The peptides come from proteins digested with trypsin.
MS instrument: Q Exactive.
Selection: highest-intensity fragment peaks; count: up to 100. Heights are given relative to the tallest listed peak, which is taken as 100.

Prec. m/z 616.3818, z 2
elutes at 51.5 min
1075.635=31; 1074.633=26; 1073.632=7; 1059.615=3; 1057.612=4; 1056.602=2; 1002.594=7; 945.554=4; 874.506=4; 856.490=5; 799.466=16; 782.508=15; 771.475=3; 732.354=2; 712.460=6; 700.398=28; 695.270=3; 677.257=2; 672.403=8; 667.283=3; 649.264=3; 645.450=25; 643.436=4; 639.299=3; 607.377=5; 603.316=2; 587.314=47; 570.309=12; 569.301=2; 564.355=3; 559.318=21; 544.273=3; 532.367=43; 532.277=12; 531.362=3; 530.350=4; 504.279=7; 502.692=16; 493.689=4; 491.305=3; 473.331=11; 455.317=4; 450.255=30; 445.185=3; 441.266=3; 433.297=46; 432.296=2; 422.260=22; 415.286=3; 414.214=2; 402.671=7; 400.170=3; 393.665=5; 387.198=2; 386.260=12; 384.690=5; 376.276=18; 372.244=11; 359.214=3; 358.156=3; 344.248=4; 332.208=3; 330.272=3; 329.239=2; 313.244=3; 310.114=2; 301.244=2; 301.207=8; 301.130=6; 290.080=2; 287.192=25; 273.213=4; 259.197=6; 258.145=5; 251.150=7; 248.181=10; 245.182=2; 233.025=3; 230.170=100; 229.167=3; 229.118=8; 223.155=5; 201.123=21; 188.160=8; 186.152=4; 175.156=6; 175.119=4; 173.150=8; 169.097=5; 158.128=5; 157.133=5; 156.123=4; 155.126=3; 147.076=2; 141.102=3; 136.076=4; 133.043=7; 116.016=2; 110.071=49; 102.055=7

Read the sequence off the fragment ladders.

Precursor m/z 616.3818, charge 2+, neutral mass 1230.749 Da.

With water plus a proton (19.018) as the starting point, the y ladder from the C-terminus reads:
y1 376.276: +357.258 = K(+229.16)
y2 433.297: +57.021 = G
y3 532.367: +99.070 = V
y4 645.450: +113.083 = L/I
y5 782.508: +137.058 = H
Last y ion to MH+: 449.25 = tentatively G + Y, after taking off the terminal +229.16, order unknown

b ions in order from the N-terminus, measured from a proton (1.007):
b1 287.192: +286.185 = G with the terminal +229.16
b2 450.255: +163.063 = Y
b3 587.314: +137.059 = H
b4 700.398: +113.084 = L/I
b5 799.466: +99.068 = V
b6 856.490: +57.024 = G
How far from the last b ion to MH+ minus water? 357.26 = K(+229.16)

[TMT6plex]-GYHLVGK[TMT6plex] is the matched peptide, and its calculated mass is 1230.749 Da. These steps cannot tell L from I.

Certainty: very strong
Fragment matches: 376.276: y1; 433.297: y2; 532.367: y3; 645.450: y4; 782.508: y5; 287.192: b1; 450.255: b2; 587.314: b3; 700.398: b4; 799.466: b5; 856.490: b6; 415.286: y2-H2O; 569.301: b3-H2O; 259.197: a1; 422.260: a2; 559.318: a3; 672.403: a4; 771.475: a5; 607.377: prec-H2O^2; 223.155: internal HL-CO; 251.150: internal HL; 301.130: internal YH; 414.214: internal YHL; 110.071: Imm-H; 136.076: Imm-Y; 230.170: cleaved tag